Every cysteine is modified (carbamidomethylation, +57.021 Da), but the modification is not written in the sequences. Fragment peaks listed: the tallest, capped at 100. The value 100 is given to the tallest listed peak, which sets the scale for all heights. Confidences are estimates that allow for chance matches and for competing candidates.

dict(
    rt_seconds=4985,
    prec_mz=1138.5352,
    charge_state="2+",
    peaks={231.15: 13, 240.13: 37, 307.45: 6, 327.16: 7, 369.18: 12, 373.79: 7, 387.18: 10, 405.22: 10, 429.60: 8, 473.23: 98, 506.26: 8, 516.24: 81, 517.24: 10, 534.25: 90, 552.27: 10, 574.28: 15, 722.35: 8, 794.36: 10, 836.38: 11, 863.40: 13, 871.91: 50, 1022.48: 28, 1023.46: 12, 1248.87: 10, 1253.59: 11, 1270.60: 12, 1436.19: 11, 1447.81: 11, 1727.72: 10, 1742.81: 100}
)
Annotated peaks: {"y4": 473.23, "y5": 574.28, "y7": 836.38, "y15": 1742.81, "y15(2+)": 871.91, "b3": 387.18, "b4": 534.25, "y15-NH3(2+)": 863.40, "b3-H2O": 369.18, "b4-H2O": 516.24, "b4-NH3": 517.24, "a4": 506.26, "internal PPLED": 552.27}
Possible peptides:
- (+42.01)-SEKFPPLEDQNIDFTPNDK (fairly high)
Mods: acetylation on the N-terminus | Mass error: -3.8 ppm | Explained intensity: 71% | Cleavages seen: 5 of 18 | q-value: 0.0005 | Protein: Clathrin light chain (CLC1, P17891) | Residues: 2-20 | Taxon: Saccharomyces cerevisiae | Measured neutral mass: 2275.056 Da | Residues whose order the peaks leave open: S1-K3, P5-I12, D13-F14, P16-K19

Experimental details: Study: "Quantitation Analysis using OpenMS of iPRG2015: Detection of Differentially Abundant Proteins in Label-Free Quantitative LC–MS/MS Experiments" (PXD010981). Taxon: Saccharomyces cerevisiae. Benchmark study testing how statistical analysis affects the detection of differentially abundant proteins in label-free LC-MS/MS. Four samples with a constant yeast tryptic digest background were spiked with six proteins at different known amounts, and each sample was analysed in three acquisitions. This project holds the OpenMS analysis exported to mzTab. Sample conditions: strain: S288c (ATCC 204508); material: tryptic digest of whole cells with spiked-in protein digests; spike-in mixture: sample 1. Protein cleavage by trypsin. Peptides were fragmented with HCD and the spectra were recorded on Q Exactive.